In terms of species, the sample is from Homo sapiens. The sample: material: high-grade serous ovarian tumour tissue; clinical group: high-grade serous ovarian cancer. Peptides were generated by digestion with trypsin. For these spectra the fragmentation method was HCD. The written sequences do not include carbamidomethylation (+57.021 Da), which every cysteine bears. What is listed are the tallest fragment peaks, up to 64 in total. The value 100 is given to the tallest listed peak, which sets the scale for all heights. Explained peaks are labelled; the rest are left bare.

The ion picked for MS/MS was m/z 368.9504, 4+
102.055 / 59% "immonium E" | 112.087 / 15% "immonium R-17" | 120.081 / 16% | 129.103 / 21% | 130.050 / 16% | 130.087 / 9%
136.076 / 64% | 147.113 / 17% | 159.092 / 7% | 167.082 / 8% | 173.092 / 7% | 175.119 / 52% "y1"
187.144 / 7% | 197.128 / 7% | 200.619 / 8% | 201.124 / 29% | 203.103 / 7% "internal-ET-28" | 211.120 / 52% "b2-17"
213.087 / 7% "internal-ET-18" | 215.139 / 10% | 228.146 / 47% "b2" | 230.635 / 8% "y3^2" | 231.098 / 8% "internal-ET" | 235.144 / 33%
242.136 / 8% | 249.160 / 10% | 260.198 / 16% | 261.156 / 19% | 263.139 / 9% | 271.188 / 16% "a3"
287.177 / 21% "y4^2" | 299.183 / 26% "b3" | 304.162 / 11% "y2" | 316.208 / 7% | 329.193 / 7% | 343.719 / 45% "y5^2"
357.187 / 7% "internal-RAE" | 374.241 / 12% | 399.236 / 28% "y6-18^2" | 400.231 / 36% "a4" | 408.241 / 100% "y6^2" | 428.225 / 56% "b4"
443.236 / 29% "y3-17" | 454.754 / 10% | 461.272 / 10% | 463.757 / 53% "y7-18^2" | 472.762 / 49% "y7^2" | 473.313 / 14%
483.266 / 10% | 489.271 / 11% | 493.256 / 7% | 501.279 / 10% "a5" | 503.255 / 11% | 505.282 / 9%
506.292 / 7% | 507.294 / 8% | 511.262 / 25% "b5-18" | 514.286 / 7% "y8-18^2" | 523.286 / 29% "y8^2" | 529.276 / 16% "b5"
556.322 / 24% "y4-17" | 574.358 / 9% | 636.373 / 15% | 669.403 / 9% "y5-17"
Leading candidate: ARAETEELIRER
Confidence: 99%
PTMs: none; Theoretical neutral mass: 1471.7743 Da; Precursor mass error: -1.2 ppm; Intensity explained: 65%; Bond coverage: 10 of 11; Order not shown by the fragments: A1-R2